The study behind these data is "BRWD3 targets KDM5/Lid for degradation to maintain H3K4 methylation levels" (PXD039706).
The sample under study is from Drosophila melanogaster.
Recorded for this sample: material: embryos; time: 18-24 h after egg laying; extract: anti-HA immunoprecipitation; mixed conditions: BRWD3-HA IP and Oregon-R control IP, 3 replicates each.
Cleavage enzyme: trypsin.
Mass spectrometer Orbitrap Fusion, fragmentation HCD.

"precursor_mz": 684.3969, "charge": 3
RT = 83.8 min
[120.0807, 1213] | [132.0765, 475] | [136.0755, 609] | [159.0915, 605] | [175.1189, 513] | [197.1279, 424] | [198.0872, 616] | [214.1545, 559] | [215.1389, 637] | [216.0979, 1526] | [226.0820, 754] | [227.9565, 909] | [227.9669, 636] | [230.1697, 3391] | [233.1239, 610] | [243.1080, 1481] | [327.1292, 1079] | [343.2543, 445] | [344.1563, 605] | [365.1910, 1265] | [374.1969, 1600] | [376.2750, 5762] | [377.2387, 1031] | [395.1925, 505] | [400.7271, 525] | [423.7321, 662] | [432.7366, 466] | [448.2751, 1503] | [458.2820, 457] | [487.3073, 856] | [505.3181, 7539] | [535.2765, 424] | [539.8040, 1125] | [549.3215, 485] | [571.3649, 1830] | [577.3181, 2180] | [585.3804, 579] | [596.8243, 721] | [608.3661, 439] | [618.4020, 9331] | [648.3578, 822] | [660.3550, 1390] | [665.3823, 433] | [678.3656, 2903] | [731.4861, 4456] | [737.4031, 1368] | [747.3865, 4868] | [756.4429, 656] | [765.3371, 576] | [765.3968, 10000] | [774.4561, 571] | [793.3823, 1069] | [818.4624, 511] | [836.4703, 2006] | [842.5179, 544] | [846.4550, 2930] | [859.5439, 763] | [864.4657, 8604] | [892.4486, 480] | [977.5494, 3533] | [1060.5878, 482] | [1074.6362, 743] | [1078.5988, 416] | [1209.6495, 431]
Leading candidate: [+229.1629]-FAETSVITNQLLEK[+229.1629]
ID confidence: 0.99
Chemical formula: C87[13C]8H157N19[15N]2O28
Cleavages seen: 13 of 13
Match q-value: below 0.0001
Peak labels:
[120.0807, 1213] "immonium F" | [132.0765, 475] "n/a" | [136.0755, 609] "n/a" | [159.0915, 605] "n/a" | [175.1189, 513] "n/a" | [197.1279, 424] "internal IT-H2O" | [198.0872, 616] "internal TN-H2O" | [214.1545, 559] "n/a" | [215.1389, 637] "internal IT" | [216.0979, 1526] "internal TN" | [226.0820, 754] "n/a" | [227.9565, 909] "n/a" | [227.9669, 636] "n/a" | [230.1697, 3391] "intact tag" | [233.1239, 610] "n/a" | [243.1080, 1481] "internal NQ" | [327.1292, 1079] "n/a" | [343.2543, 445] "n/a" | [344.1563, 605] "internal TNQ" | [365.1910, 1265] "n/a" | [374.1969, 1600] "n/a" | [376.2750, 5762] "y1" | [377.2387, 1031] "b1" | [395.1925, 505] "n/a" | [400.7271, 525] "n/a" | [423.7321, 662] "n/a" | [432.7366, 466] "n/a" | [448.2751, 1503] "b2" | [458.2820, 457] "n/a" | [487.3073, 856] "y2-H2O" | [505.3181, 7539] "y2" | [535.2765, 424] "n/a" | [539.8040, 1125] "n/a" | [549.3215, 485] "a3" | [571.3649, 1830] "n/a" | [577.3181, 2180] "b3" | [585.3804, 579] "n/a" | [596.8243, 721] "n/a" | [608.3661, 439] "n/a" | [618.4020, 9331] "y3" | [648.3578, 822] "n/a" | [660.3550, 1390] "b4-H2O" | [665.3823, 433] "n/a" | [678.3656, 2903] "b4" | [731.4861, 4456] "y4" | [737.4031, 1368] "a5" | [747.3865, 4868] "b5-H2O" | [756.4429, 656] "n/a" | [765.3371, 576] "n/a" | [765.3968, 10000] "b5" | [774.4561, 571] "n/a" | [793.3823, 1069] "n/a" | [818.4624, 511] "n/a" | [836.4703, 2006] "a6" | [842.5179, 544] "y5-NH3" | [846.4550, 2930] "b6-H2O" | [859.5439, 763] "y5" | [864.4657, 8604] "b6" | [892.4486, 480] "n/a" | [977.5494, 3533] "b7" | [1060.5878, 482] "b8-H2O" | [1074.6362, 743] "y7" | [1078.5988, 416] "b8" | [1209.6495, 431] "n/a"